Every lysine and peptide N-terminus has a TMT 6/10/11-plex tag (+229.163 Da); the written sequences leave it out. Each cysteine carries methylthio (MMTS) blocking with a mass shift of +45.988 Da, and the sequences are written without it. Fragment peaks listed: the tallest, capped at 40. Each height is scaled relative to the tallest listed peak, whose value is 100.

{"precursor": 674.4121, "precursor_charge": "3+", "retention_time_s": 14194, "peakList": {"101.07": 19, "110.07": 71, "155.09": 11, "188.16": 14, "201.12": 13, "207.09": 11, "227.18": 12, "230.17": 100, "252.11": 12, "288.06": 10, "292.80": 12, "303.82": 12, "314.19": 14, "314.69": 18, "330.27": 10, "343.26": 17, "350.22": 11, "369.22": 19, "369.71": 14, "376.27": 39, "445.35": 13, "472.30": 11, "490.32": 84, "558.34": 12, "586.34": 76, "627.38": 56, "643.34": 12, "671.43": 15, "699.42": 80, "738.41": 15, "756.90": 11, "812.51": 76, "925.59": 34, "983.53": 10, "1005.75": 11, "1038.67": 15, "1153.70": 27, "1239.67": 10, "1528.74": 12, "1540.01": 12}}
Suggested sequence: LENLLLLDLQHNK (0.99)
Modified residues: only the fixed ones
Theoretical neutral mass: 2020.2087 Da
Backbone bonds with an ion: 11 of 12
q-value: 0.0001
From protein: Proline and arginine rich end leucine rich repeat protein (PRELP, G1SXR1)
Position in protein: 192-204
Order not shown by the fragments: L9-Q10
Marked peaks: y1 at 376.27, y2 at 490.32, y3 at 627.38, y3++ at 314.19, b1 at 343.26, b2 at 472.30, b3 at 586.34, b4 at 699.42, b5 at 812.51, b6 at 925.59, b7 at 1038.67, b8 at 1153.70, y4-NH3 at 738.41, y4-NH3++ at 369.71, a3 at 558.34, a4 at 671.43, int(LL) at 227.18, int(HN) at 252.11, immonium Q at 101.07, immonium H at 110.07, intact tag at 230.17

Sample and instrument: The sample is from Oryctolagus cuniculus. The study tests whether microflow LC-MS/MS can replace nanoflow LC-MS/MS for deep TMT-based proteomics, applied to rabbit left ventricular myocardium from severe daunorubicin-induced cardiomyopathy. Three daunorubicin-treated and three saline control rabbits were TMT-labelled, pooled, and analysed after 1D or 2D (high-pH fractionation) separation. Conditions of this sample: strain: New Zealand White; material: left ventricular myocardium; tmt channels: daunorubicin-treated and saline control, 3 animals each. The enzyme used for digestion was trypsin. Precursors were fragmented using HCD; instrument: Q Exactive.